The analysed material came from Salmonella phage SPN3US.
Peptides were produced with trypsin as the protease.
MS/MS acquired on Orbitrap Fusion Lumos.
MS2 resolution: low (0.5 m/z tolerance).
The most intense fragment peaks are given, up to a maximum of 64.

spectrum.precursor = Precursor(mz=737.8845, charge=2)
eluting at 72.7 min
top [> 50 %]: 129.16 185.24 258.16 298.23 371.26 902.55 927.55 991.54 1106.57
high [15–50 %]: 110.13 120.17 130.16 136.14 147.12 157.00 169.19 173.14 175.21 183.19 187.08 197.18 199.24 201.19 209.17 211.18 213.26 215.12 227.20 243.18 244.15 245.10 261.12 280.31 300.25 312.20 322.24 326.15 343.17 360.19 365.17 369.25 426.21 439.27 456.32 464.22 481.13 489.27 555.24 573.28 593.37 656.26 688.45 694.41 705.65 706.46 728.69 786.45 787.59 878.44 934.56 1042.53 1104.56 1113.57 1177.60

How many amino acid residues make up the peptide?
13 residues.

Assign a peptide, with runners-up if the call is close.
1. SPIAGM[Oxidation]PVLEVW[Dioxidation]K (0.90)

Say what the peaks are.
902.55 y7 | 185.24 b2 | 298.23 b3 | 129.16 y1-H2O | 1106.57 y9 | 157.00 a2 | 1177.60 y10 | 369.25 b4 | 706.46 y5 | 464.22 y3 | 694.41 y12++ | 593.37 y4 | 426.21 b5 | 688.45 y5-H2O | 147.12 y1 | 365.17 y2 | 555.24 b6-H2O | 280.31 b3-H2O | 573.28 b6

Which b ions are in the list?
b2, b3, b4, b5 and b6.

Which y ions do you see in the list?
y1, y2, y3, y4, y5, y7, y9, y10 and y12.

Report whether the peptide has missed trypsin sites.
No, none.